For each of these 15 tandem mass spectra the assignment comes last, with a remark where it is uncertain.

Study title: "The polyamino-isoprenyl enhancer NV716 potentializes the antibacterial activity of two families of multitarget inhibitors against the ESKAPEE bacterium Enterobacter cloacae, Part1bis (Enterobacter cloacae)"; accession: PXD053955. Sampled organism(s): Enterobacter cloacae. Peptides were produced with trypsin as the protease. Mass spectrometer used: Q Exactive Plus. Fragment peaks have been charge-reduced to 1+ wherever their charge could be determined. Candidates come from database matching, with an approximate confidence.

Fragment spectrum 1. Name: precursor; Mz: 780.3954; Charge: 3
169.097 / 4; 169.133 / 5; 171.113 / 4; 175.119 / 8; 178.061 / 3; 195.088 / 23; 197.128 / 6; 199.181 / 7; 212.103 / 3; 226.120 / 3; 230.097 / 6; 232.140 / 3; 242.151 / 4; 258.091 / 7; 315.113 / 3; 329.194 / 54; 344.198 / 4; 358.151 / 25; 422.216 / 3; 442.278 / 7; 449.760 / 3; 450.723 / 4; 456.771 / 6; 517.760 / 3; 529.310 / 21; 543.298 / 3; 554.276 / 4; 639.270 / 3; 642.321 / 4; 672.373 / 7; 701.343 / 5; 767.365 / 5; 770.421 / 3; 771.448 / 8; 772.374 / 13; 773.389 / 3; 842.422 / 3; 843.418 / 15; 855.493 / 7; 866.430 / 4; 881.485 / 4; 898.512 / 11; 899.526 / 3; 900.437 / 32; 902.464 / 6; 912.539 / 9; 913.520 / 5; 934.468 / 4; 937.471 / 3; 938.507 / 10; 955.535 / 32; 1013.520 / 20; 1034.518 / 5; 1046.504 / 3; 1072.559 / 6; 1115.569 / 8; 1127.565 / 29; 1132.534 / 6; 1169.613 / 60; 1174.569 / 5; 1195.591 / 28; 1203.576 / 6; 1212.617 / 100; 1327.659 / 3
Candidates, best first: no confident match

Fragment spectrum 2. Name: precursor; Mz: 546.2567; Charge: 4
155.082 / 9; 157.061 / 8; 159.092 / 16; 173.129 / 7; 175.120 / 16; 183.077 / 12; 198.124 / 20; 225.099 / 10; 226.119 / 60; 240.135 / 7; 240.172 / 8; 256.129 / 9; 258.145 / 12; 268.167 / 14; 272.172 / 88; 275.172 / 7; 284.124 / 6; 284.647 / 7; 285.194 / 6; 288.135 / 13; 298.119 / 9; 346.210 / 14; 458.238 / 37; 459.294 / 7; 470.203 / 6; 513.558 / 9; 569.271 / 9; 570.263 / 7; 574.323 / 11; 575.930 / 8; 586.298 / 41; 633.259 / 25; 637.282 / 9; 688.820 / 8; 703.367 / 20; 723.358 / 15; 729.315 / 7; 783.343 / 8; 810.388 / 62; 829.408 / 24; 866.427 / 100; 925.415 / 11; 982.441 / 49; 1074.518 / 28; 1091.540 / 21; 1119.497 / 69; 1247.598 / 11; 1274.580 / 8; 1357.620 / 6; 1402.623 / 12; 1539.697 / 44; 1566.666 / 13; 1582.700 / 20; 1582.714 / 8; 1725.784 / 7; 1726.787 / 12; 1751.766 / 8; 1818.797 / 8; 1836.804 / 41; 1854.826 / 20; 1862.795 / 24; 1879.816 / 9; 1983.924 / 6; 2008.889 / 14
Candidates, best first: none found

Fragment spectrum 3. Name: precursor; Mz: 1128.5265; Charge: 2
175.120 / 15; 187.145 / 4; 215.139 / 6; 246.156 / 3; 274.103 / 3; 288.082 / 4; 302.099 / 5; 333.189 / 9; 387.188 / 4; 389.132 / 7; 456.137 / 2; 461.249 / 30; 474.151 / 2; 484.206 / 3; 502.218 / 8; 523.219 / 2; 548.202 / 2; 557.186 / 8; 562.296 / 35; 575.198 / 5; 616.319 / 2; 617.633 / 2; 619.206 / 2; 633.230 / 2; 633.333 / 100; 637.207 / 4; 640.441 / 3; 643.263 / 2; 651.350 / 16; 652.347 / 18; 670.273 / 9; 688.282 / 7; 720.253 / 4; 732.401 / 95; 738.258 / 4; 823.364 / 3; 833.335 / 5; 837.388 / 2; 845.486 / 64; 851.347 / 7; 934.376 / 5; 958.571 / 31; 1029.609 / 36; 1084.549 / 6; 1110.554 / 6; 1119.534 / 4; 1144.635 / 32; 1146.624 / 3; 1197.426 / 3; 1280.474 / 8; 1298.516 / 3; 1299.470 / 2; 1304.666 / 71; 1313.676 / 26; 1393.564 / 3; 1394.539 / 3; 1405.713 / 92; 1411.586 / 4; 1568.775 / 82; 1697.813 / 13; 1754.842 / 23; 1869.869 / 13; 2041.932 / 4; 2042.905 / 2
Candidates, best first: none found

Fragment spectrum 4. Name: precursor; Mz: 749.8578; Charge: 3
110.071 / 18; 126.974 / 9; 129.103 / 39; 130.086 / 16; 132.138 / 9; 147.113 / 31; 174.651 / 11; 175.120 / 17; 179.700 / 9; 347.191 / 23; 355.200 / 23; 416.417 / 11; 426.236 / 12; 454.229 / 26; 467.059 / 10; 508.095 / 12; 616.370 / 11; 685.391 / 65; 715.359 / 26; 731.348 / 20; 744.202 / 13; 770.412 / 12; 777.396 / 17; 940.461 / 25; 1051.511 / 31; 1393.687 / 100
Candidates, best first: unknown

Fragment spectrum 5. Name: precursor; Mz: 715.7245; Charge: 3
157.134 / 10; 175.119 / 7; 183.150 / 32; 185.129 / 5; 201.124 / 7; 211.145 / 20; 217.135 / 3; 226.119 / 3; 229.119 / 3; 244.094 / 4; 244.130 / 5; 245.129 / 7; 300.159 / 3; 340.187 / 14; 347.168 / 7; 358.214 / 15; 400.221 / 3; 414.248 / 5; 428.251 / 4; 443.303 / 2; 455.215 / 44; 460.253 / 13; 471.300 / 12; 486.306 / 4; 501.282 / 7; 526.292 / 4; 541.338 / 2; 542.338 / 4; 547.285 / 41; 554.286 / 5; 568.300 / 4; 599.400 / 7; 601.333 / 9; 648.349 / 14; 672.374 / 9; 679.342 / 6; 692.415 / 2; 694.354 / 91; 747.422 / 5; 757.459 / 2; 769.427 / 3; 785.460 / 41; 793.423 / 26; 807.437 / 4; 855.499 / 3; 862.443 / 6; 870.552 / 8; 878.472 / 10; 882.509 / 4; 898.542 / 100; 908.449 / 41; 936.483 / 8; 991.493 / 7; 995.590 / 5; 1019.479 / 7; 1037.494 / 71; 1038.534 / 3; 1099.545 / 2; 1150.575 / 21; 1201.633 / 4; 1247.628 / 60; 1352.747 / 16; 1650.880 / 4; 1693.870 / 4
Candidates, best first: no reliable match

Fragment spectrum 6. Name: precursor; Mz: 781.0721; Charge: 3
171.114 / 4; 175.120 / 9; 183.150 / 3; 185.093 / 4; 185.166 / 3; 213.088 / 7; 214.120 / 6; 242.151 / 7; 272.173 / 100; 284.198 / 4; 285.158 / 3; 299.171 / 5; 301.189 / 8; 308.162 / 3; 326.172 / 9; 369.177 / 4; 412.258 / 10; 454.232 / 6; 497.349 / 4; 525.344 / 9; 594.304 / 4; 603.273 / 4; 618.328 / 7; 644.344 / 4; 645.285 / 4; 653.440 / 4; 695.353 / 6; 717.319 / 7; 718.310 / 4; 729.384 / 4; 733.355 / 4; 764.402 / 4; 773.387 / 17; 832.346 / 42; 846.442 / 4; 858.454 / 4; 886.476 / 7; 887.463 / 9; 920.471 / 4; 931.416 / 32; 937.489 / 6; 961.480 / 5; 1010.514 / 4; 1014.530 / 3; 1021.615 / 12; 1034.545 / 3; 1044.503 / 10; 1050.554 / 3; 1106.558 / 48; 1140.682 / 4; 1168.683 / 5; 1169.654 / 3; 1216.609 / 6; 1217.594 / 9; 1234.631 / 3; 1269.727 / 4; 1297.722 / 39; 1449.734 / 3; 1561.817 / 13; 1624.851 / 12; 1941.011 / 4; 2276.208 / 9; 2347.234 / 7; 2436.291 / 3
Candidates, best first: {"LGLQIKPGVDFEIVNNESDPR as its M+1 isotope": 0.90}
Chemical formula: C103H166N28O34
Identified fragments:
171.114 / 4 b(2); 175.120 / 9 y(1); 183.150 / 3 unknown; 185.093 / 4 unknown; 185.166 / 3 unknown; 213.088 / 7 unknown; 214.120 / 6 unknown; 242.151 / 7 unknown; 272.173 / 100 y(2); 284.198 / 4 b(3); 285.158 / 3 unknown; 299.171 / 5 int(GLQ); 301.189 / 8 unknown; 308.162 / 3 unknown; 326.172 / 9 unknown; 369.177 / 4 int(PGVD); 412.258 / 10 b(4); 454.232 / 6 unknown; 497.349 / 4 a(5); 525.344 / 9 b(5); 594.304 / 4 unknown; 603.273 / 4 y(5); 618.328 / 7 unknown; 644.344 / 4 unknown; 645.285 / 4 unknown; 653.440 / 4 b(6); 695.353 / 6 unknown; 717.319 / 7 y(6); 718.310 / 4 unknown; 729.384 / 4 unknown; 733.355 / 4 unknown; 764.402 / 4 unknown; 773.387 / 17 unknown; 832.346 / 42 unknown; 846.442 / 4 unknown; 858.454 / 4 unknown; 886.476 / 7 unknown; 887.463 / 9 unknown; 920.471 / 4 unknown; 931.416 / 32 unknown; 937.489 / 6 unknown; 961.480 / 5 unknown; 1010.514 / 4 unknown; 1014.530 / 3 unknown; 1021.615 / 12 b(10); 1034.545 / 3 unknown; 1044.503 / 10 unknown; 1050.554 / 3 unknown; 1106.558 / 48 unknown; 1140.682 / 4 a(11); 1168.683 / 5 b(11); 1169.654 / 3 unknown; 1216.609 / 6 unknown; 1217.594 / 9 unknown; 1234.631 / 3 unknown; 1269.727 / 4 a(12); 1297.722 / 39 b(12); 1449.734 / 3 unknown; 1561.817 / 13 unknown; 1624.851 / 12 unknown; 1941.011 / 4 unknown; 2276.208 / 9 unknown; 2347.234 / 7 unknown; 2436.291 / 3 unknown

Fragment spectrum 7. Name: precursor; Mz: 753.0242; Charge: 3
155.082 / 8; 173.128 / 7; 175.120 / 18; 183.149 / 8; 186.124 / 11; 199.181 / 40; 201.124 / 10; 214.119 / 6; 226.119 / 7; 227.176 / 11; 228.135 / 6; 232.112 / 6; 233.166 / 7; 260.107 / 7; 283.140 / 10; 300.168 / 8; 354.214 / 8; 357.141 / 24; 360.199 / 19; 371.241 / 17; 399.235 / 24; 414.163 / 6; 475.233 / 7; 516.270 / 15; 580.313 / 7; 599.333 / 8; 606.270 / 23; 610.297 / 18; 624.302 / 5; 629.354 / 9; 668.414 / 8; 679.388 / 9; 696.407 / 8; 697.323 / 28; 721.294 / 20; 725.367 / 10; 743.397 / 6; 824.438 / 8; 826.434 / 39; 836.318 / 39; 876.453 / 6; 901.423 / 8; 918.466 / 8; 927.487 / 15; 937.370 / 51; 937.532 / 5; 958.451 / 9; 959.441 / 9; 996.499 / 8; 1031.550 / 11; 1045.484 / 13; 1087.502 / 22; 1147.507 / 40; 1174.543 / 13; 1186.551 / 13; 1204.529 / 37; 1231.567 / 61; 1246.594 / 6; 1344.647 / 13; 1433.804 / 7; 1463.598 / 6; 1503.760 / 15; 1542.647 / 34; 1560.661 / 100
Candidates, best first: none found

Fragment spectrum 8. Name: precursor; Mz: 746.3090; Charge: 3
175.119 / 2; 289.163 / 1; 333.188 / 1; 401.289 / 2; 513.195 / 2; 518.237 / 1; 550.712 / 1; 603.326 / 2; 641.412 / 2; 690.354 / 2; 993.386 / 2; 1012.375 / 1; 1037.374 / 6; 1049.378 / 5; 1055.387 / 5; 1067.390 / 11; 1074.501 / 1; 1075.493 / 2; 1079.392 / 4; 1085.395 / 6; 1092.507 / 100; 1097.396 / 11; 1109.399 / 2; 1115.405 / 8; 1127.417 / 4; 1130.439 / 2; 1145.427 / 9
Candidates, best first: not identified

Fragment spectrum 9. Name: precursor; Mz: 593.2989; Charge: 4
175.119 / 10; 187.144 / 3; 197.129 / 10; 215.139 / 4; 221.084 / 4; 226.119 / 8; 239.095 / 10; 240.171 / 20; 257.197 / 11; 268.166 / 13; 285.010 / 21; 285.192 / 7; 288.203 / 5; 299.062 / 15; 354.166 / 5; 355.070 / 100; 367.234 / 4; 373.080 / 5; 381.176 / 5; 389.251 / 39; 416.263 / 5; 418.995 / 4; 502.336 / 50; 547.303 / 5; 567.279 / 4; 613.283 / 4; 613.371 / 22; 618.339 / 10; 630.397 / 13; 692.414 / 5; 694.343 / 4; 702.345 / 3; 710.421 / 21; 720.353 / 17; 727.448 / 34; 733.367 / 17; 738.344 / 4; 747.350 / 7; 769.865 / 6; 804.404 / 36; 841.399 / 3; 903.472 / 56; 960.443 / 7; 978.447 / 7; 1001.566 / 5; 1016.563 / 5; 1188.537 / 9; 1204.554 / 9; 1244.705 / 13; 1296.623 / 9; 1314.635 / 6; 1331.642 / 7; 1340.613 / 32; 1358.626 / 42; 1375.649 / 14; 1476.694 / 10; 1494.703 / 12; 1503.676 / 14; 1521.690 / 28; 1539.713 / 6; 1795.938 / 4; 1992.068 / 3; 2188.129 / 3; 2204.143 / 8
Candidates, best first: unassigned

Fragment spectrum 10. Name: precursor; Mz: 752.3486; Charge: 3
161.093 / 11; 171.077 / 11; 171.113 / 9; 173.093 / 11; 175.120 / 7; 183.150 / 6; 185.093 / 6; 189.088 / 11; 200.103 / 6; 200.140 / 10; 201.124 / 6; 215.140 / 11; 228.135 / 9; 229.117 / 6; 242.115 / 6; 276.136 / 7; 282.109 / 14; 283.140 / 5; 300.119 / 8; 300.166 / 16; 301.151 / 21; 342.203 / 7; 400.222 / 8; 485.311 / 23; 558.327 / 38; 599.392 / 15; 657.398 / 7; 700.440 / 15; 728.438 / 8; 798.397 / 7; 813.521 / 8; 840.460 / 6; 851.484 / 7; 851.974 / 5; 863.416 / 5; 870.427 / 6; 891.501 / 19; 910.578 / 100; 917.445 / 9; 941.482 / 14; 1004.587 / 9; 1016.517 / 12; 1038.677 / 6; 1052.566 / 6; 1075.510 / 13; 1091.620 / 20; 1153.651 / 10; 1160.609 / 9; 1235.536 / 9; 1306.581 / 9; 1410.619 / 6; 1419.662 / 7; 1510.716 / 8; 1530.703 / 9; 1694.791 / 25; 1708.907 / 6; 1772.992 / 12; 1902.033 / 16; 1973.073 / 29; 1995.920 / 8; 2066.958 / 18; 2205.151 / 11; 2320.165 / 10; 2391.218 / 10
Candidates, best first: not identified

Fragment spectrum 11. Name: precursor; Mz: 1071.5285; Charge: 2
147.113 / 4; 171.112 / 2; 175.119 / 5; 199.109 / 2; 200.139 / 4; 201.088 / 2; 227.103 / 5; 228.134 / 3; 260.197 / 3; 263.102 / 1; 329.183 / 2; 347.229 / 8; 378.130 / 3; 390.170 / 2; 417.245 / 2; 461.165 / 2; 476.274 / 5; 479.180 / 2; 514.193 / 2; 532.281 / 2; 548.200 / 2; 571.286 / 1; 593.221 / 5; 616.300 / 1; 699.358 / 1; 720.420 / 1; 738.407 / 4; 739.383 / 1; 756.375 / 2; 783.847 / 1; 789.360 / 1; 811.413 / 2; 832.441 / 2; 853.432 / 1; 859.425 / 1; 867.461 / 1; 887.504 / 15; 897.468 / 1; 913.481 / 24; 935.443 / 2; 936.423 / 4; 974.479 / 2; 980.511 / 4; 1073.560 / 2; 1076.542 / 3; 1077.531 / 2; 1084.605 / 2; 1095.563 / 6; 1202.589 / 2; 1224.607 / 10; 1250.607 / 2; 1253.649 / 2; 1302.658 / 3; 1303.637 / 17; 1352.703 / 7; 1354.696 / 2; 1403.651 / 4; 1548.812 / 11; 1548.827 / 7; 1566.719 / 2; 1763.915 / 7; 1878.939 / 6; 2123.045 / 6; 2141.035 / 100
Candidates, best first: no peptide assigned

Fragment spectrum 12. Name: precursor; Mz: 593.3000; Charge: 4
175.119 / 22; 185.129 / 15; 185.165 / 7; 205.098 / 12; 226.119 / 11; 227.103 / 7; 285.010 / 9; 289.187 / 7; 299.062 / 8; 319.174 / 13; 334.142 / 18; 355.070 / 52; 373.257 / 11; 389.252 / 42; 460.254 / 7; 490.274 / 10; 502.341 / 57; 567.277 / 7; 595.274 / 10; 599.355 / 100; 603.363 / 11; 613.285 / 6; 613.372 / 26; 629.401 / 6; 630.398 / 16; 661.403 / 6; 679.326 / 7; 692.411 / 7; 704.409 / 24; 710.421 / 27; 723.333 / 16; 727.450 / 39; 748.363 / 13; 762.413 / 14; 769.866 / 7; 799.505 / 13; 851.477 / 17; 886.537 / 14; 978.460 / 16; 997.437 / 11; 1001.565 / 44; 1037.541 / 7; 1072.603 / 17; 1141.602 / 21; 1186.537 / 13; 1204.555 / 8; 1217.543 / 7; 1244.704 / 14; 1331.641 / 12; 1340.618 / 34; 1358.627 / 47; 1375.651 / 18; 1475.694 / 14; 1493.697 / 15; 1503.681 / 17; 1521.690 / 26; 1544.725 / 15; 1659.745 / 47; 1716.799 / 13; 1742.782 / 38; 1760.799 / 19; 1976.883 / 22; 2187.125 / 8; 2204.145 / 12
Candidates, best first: not identified

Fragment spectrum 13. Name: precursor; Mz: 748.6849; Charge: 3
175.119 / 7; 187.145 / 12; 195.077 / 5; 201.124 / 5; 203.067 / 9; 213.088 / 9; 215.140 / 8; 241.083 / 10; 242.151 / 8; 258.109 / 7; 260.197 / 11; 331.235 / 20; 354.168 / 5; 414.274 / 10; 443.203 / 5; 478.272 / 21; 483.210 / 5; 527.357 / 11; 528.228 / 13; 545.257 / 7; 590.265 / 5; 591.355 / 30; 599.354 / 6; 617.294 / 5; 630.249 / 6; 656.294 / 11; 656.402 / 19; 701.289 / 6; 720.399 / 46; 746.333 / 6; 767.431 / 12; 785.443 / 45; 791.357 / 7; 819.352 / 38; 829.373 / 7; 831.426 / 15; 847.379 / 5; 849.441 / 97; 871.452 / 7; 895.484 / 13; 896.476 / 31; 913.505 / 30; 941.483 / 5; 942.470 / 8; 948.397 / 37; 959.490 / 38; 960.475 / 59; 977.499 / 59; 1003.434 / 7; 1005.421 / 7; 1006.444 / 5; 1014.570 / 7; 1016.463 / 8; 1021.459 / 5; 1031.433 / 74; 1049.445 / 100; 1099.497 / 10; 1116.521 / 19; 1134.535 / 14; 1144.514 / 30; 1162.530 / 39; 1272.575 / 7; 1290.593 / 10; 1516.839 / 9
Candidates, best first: unassigned

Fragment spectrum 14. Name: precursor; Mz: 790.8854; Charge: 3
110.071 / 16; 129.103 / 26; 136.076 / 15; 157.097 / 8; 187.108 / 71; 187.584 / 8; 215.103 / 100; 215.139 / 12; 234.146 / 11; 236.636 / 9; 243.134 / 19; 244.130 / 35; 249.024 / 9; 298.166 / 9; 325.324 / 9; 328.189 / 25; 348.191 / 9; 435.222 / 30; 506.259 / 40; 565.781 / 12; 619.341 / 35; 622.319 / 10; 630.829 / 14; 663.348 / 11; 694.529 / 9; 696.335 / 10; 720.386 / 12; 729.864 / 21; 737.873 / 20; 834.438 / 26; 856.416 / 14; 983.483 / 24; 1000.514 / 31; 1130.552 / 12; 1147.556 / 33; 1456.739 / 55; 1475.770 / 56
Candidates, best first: unassigned

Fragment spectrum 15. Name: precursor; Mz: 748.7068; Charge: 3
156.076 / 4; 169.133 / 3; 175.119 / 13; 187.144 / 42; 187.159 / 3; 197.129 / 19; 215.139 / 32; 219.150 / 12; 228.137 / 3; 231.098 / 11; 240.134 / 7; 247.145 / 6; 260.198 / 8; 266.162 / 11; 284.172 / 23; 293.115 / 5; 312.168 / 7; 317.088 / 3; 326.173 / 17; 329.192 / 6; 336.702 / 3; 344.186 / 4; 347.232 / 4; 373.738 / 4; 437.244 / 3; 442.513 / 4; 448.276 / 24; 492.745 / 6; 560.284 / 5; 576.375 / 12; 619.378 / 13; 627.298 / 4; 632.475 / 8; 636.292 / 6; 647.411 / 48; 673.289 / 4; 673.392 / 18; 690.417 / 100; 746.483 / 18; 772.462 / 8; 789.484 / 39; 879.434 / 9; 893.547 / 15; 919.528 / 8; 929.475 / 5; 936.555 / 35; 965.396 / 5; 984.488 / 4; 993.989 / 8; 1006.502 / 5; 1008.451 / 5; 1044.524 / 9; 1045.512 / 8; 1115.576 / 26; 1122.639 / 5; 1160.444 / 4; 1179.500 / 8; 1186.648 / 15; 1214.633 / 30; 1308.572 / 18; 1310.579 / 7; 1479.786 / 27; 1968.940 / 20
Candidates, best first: not identified